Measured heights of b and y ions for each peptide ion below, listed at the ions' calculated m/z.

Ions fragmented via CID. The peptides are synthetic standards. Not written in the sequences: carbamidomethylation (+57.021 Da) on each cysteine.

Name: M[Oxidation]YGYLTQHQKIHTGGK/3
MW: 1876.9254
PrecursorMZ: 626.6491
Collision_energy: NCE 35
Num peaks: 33
204.134 1 y2
250.135 1 y5++
261.156 1 y3
306.677 1 y6++
311.106 7 b2
362.203 2 y4
368.127 5 b3
499.262 3 y5
503.283 7 y9++
505.724 3 b8++
531.191 4 b4
567.312 3 y10++
569.753 4 b9++
612.346 9 y6
617.836 41 y11++
644.275 2 b5
674.378 20 y12++
690.342 1 b11++
740.441 2 y7
745.323 1 b6
755.910 22 y13++
758.872 4 b12++
784.421 100 y14++
809.396 3 b13++
837.906 3 b14++
865.952 18 y15++
866.417 18 b15++
868.500 2 y8
873.381 1 b7
1005.559 1 y9
1010.440 2 b8
1138.499 1 b9
1234.665 1 y11

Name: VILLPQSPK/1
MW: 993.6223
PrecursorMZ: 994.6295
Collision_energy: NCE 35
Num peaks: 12
326.244 4 b3
331.198 7 y3
439.328 2 b4
459.256 1 y4
536.381 1 b5
556.309 100 y5
664.439 1 b6
669.393 18 y6
751.471 6 b7
782.477 16 y7
848.524 1 b8
895.561 1 y8

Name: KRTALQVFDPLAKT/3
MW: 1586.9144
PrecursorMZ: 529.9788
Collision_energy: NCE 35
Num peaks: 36
160.102 1 y3++
229.148 1 b4++
248.160 7 y2
265.171 4 y5++
285.203 2 b2
285.690 3 b5++
319.198 8 y3
349.719 12 b6++
386.251 5 b3
396.219 3 y7++
399.253 39 b7++
432.282 2 y4
445.753 2 y8++
457.288 4 b4
472.787 21 b8++
509.782 7 y9++
529.334 1 y5
530.301 1 b9++
566.324 1 y10++
570.372 11 b5
578.827 4 b10++
635.369 25 b11++
644.361 21 y6
652.366 1 y12++
670.888 100 b12++
698.431 15 b6
730.417 2 y13++
734.935 33 b13++
791.430 35 y7
797.499 8 b7
890.498 15 y8
944.568 2 b8
1018.557 1 y9
1059.595 4 b9
1131.641 1 y10
1269.731 1 b11

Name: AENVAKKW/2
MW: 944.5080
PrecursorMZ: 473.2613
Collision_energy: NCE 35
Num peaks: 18
201.087 27 b2
205.097 58 y1
307.169 6 b6++
315.130 37 b3
316.200 19 y5++
333.192 29 y2
371.216 41 b7++
373.221 100 y6++
414.198 38 b4
437.743 45 y7++
461.287 75 y3
485.235 23 b5
532.324 56 y4
613.330 62 b6
631.393 22 y5
741.425 77 b7
745.436 38 y6
874.478 4 y7

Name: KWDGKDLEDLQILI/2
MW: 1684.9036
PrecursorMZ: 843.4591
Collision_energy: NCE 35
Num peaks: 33
245.186 1 y2
315.182 1 b2
358.270 3 y3
422.222 1 b7++
430.208 6 b3
486.329 3 y4
487.230 2 b4
544.256 1 b9++
599.413 8 y5
600.348 6 y10++
600.798 6 b10++
615.325 6 b5
664.828 19 b11++
686.372 1 y12++
714.440 3 y6
721.370 62 b12++
730.352 7 b6
777.912 100 b13++
779.412 5 y13++
843.436 1 b7
843.482 1 y7
956.566 6 y8
972.479 15 b8
1071.593 1 y9
1087.505 13 b9
1199.688 3 y10
1200.589 14 b10
1256.710 6 y11
1328.648 10 b11
1371.737 2 y12
1441.732 4 b12
1554.816 1 b13
1557.816 2 y13

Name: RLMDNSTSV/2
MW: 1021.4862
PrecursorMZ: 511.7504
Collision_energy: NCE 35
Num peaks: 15
205.118 66 y2
270.192 2 b2
306.166 10 y3
359.171 1 b6++
393.198 10 y4
401.233 27 b3
409.695 3 b7++
507.241 1 y5
516.260 1 b4
622.268 7 y6
630.303 8 b5
717.335 18 b6
753.308 3 y7
818.383 100 b7
905.415 55 b8

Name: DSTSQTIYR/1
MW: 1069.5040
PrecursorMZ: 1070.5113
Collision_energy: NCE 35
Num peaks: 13
304.114 1 b3
338.182 1 y2
391.146 1 b4
451.266 1 y3
519.205 1 b5
552.314 2 y4
620.252 2 b6
680.373 2 y5
733.336 1 b7
767.405 2 y6
868.452 3 y7
896.400 1 b8
955.484 100 y8